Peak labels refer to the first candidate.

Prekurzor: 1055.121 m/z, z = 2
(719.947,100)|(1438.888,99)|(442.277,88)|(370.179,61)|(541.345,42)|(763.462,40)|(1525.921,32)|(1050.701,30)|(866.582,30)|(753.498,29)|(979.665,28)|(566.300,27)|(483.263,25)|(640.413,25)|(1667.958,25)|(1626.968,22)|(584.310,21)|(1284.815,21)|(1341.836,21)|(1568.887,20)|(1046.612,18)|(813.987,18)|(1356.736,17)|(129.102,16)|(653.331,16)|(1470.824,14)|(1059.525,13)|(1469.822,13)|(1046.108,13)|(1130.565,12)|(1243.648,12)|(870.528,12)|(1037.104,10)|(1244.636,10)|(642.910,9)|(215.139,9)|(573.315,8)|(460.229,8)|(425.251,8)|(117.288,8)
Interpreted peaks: y14++ = 719.947, y14 = 1438.888, y4 = 442.277, b3 = 370.179, y5 = 541.345, y15++ = 763.462, y15 = 1525.921, y10 = 1050.701, y8 = 866.582, y7 = 753.498, y9 = 979.665, b5-H2O = 566.300, b4 = 483.263, y6 = 640.413, b16 = 1667.958, y16 = 1626.968, b5 = 584.310, y12 = 1284.815, y13 = 1341.836, b15 = 1568.887, prec-H2O++ isotope = 1046.612, y16++ = 813.987, b13 = 1356.736, b6-H2O = 653.331, b14 isotope = 1470.824, b10 = 1059.525, b14 = 1469.822, prec-H2O++ = 1046.108, b11 = 1130.565, b12 = 1243.648, y17++ = 870.528, y12++ = 642.910, LT internal = 215.139, PGPHAL internal = 573.315, PGPHA internal = 460.229, y4-NH3 = 425.251
Top hit: C[+39.9949]ILLTSPGPHALLLVVPLGR
Probability correct: 0.70
Observed mass: 2108.227 Da

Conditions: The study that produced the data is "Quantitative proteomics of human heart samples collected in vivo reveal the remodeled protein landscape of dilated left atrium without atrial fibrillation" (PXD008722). Sample species: Homo sapiens. Sample details: material: right atrium biopsy; clinical group: mitral valve regurgitation; fraction: 7. The peptides come from proteins digested with trypsin. Acquired on Q Exactive with HCD.